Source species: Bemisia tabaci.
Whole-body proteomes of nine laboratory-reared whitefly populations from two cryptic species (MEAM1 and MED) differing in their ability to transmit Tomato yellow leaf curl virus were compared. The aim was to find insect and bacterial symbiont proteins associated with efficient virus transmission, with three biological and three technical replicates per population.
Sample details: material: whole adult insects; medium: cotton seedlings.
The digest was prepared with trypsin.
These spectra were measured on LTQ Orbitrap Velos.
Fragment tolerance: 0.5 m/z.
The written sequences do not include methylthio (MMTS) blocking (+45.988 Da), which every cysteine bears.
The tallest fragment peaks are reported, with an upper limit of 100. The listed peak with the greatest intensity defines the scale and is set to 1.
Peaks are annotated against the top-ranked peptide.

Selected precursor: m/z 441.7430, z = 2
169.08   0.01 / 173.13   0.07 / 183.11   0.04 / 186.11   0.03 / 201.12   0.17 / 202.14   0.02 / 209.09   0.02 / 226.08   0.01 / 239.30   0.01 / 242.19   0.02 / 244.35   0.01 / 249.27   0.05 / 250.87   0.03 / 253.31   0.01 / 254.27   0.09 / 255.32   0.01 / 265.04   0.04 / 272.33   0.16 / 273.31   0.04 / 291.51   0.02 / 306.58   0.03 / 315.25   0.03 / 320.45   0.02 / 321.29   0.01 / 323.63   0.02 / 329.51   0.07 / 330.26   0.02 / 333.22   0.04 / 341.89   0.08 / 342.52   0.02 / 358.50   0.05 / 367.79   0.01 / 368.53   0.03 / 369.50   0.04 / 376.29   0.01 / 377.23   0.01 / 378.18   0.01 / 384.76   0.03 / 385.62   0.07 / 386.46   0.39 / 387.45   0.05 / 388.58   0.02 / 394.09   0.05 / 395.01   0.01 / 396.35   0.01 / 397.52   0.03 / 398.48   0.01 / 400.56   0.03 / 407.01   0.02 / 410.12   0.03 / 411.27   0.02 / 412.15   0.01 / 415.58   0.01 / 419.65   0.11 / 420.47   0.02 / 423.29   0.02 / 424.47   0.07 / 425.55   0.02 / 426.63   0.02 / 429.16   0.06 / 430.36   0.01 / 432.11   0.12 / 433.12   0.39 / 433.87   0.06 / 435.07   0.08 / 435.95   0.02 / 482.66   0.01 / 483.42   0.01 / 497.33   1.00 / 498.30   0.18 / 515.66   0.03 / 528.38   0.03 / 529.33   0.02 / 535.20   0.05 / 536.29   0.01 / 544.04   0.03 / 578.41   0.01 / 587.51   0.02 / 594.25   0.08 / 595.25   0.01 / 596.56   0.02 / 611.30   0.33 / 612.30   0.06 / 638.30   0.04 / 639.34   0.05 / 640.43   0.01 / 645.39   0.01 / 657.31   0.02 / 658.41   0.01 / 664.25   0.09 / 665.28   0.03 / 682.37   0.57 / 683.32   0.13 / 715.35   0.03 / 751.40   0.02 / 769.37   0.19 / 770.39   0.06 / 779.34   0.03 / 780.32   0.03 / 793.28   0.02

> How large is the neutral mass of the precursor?
881.471 Da, which is the difference m/z − 1.00728 multiplied by 2.

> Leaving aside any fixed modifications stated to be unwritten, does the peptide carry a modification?
None to report.

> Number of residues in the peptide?
The peptide is 8 residues long.

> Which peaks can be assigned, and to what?
y4 (497.33) | y5 +N (611.30) | y6 +A (682.37) | y7 +S (769.37) | b2 +IS (201.12) | b2-H2O (183.11) | a2 (173.13) | b3-H2O or y2-H2O (254.27) | y2 or b3 (272.33) | precursor-H2O^2 (433.12) | y4+i (498.30) | y5+i (612.30) | y6+i (683.32) | y7+i (770.39)

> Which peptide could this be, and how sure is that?
ISANPQPR
How sure: 0.99

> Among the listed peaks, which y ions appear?
y4, y5, y6 and y7.

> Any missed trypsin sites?
It has none.